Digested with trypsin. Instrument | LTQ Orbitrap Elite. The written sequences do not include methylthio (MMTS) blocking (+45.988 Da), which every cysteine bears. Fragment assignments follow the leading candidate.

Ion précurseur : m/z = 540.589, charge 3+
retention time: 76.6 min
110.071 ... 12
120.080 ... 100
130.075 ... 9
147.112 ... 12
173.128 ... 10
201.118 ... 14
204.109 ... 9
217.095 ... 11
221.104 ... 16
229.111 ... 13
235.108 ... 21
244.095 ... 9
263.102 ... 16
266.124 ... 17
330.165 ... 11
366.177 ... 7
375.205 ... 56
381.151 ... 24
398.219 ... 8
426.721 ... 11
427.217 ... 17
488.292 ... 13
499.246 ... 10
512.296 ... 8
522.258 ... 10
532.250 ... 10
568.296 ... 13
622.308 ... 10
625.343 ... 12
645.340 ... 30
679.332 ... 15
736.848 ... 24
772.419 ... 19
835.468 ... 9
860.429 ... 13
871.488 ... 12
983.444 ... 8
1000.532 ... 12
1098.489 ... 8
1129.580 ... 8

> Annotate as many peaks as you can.
  120.080 imm F
  375.205 y3
  736.848 y12²⁺
  235.108 a2
  772.419 y6
  263.102 b2
  679.332 y11²⁺
  488.292 y4
  1000.532 y8
  147.112 y1
  625.343 y5
  110.071 imm H
  871.488 y7
  622.308 y10²⁺
  244.095 internal-NE
  398.219 internal-FHI
  1129.580 y9

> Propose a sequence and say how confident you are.
  FDNNEEVFHIPMK: firm

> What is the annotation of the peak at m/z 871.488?
Peak at m/z 871.488, assigned y7: the last 7 residues (VFHIPMK), charge 1+.

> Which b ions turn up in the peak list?
b2.